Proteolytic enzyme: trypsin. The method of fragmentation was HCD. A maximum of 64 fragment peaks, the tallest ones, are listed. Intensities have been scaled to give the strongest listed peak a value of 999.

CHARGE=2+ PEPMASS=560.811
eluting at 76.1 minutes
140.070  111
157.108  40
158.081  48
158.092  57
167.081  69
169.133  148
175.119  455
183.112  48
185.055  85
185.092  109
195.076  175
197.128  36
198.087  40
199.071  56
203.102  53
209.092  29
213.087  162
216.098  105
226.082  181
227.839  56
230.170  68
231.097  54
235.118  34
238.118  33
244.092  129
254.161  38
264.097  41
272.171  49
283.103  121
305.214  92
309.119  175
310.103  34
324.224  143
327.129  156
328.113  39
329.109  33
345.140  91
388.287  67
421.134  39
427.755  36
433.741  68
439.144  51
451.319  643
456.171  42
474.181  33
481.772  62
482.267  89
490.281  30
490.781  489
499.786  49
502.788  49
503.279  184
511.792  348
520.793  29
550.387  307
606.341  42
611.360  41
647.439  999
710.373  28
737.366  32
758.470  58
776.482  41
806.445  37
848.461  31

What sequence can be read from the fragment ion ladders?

For the precursor at m/z 560.811 in charge state 2+, the neutral mass is 1119.607 Da.

y series from the C-terminal end, starting value H2O + H+ (19.018):
y1 451.319: +432.301 = K(+304.21)
y2 550.387: +99.068 = V
y3 647.439: +97.052 = P
y4 776.482: +129.043 = E
From the last y ion to the whole peptide (MH+): 344.13 = a gap, not read here

The b ions, taken from the N-terminus, build up from a proton (1.007):
b2 231.097: +230.090 = a mass that would fit E + T, or M + V
b3 345.140: +114.043 = N
b4 474.181: +129.041 = E
Subtracting water and the last b ion from MH+: 628.42 = a gap, not read here

Reading, N- to C-terminus: {230.090}NEPVK[TMTpro] (unresolved stretches are given as masses).

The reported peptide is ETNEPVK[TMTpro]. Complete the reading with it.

230.090: ET, 230.090 by calculation
Calculated mass 1119.610 Da; observed 1119.607 Da.

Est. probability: 99%
Fragment ions:
* 203.10 = a2
* 213.09 = b2-H2O
* 231.10 = b2
* 305.21 = cleaved tag
* 327.13 = b3-H2O
* 328.11 = b3-NH3
* 345.14 = b3
* 451.32 = y1
* 456.17 = b4-H2O
* 474.18 = b4
* 550.39 = y2
* 647.44 = y3
* 758.47 = y4-H2O
* 776.48 = y4